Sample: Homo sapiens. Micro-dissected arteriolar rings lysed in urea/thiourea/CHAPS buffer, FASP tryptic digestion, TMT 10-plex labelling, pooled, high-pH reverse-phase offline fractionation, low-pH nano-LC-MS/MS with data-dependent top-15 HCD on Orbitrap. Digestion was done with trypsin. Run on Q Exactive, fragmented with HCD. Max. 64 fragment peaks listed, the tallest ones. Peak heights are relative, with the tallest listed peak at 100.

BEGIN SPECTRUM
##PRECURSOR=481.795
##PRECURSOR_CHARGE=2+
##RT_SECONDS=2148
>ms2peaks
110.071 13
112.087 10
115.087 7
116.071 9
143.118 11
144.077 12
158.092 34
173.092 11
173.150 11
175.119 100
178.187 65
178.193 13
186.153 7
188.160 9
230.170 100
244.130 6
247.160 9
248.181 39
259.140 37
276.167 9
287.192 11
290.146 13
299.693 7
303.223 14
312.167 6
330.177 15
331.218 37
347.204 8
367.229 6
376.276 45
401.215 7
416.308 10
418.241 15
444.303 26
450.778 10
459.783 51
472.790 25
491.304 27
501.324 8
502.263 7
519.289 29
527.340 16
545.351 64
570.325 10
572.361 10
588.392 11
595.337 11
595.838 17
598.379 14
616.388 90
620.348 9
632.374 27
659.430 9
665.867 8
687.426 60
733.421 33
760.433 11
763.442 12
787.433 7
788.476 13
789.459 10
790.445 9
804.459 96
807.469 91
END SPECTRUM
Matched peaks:
y1	175.119
y2	276.167
y3	347.204
y4	418.241
y5	519.289
y6	632.374
b1	331.218
b2	444.303
b3	545.351
b4	616.388
b5	687.426
b6	788.476
y1-NH3	158.092
y2-NH3	259.140
y3-NH3	330.177
y4-NH3	401.215
y5-NH3	502.263
b3-H2O	527.340
b4-H2O	598.379
a1	303.223
a2	416.308
a4	588.392
a5	659.430
parent-H2O^2	472.790
TA internal	173.092
TAA internal	244.130
immonium R-NH3	112.087
whole tag	230.170
Sequence: (tmt)-TITAATR, 95%; (tmt)-TLTAATR, 5%
Formula: C38[13C]4H76N11[15N]O13; Share of listed intensity explained: 53%; Neutral mass: 961.575 Da; Specificity: one end was not made by the enzyme; Residues whose order the peaks leave open: none